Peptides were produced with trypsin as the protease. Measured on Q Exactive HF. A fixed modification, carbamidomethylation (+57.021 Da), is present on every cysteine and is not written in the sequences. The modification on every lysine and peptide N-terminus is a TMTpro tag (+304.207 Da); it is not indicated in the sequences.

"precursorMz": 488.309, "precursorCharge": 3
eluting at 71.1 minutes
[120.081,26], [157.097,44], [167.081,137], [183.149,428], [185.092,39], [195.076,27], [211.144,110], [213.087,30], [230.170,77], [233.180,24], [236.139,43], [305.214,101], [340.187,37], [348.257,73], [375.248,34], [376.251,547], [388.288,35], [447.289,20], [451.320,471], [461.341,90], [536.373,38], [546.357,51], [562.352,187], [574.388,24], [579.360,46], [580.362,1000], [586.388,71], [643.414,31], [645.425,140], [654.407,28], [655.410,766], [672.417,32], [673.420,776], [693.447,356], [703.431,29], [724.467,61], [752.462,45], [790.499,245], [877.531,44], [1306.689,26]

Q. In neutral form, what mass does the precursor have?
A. 1461.905 Da, where the mass equals 3 times (m/z − 1.00728).

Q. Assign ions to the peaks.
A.
157.097: internal PS-CO
167.081: internal PS-H2O
183.149: internal LP-CO
185.092: internal PS
211.144: internal LP
305.214: cleaved tag
340.187: internal PIE
348.257: a1
376.251: b1
451.320: y1
461.341: a2
562.352: y2-H2O
580.362: y2
586.388: b3
645.425: a4
655.410: b4-H2O
673.420: b4
693.447: y3
752.462: b5-H2O
790.499: y4
877.531: y5

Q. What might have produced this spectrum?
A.
1. ALPSPIEK 99%

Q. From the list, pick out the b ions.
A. b1, b3 and b4.